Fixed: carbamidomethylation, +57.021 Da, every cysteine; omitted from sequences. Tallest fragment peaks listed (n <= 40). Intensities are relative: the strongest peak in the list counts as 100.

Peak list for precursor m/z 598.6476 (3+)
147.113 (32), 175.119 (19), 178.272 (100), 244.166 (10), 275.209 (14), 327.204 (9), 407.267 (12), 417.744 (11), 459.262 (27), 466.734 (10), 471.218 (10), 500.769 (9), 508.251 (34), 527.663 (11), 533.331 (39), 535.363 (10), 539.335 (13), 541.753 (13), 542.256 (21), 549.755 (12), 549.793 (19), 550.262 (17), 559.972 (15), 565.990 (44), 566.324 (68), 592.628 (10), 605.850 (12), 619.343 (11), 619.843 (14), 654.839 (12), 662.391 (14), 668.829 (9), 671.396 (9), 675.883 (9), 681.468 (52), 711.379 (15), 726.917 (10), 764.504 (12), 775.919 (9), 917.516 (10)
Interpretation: unidentified

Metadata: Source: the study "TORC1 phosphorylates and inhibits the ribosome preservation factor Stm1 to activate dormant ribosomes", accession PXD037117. The study's record names Saccharomyces cerevisiae and Homo sapiens. Experimental condition: extract: phosphopeptides (Fe(III)-IMAC enrichment). Data were collected on Orbitrap Fusion Lumos.